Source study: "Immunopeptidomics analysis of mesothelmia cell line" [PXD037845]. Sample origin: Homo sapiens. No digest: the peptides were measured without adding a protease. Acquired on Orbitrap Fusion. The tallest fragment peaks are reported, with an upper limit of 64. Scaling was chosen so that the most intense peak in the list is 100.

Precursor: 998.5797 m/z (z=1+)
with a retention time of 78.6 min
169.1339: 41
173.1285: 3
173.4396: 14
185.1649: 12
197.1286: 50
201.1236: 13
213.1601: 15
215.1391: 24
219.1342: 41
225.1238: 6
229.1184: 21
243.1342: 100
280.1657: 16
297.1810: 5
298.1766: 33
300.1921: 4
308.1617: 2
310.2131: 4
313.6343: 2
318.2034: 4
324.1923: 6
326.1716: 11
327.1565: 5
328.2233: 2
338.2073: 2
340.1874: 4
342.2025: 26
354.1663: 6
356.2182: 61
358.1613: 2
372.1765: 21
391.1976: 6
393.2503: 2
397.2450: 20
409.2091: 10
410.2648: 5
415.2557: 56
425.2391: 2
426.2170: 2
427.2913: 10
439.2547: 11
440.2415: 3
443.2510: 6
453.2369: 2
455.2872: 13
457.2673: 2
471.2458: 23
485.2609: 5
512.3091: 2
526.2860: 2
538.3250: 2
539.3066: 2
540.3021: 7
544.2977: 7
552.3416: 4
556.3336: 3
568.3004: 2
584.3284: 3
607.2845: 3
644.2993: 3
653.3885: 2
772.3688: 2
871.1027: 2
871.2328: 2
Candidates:
1. LEIVEPVTV, 99%
Molecular formula: C46H79N9O15 | Error: +2.9 ppm | Intensity explained: 81% | Bonds covered: 6 of 8 | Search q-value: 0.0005 | Protein: Transcription factor RelB (RELB, Q01201) | Species: Homo sapiens | Precursor neutral mass: 997.572 Da | Order taken from the database: L1-E2, T8-V9
Peak assignments:
- internal PV-CO, 169.1339
- internal IV-CO, 185.1649
- internal PV, 197.1286
- y2-H2O+, 201.1236
- internal IV, 213.1601
- a2+, 215.1391
- y2+, 219.1342
- internal VE, 229.1184
- b2+, 243.1342
- internal PVT-H2O, 280.1657
- internal PVT, 298.1766
- y3-H2O+, 300.1921
- internal VEP-H2O, 308.1617
- y3+, 318.2034
- internal EIV-H2O, 324.1923
- internal VEP, 326.1716
- a3+, 328.2233
- internal EIV, 342.2025
- b3+, 356.2182
- y4-H2O+, 397.2450
- y4+, 415.2557
- internal VEPV, 425.2391
- a4+, 427.2913
- internal IVEP, 439.2547
- b4+, 455.2872
- internal EIVE, 471.2458
- y5-H2O+, 526.2860
- y5+, 544.2977
- a5+, 556.3336
- b5+, 584.3284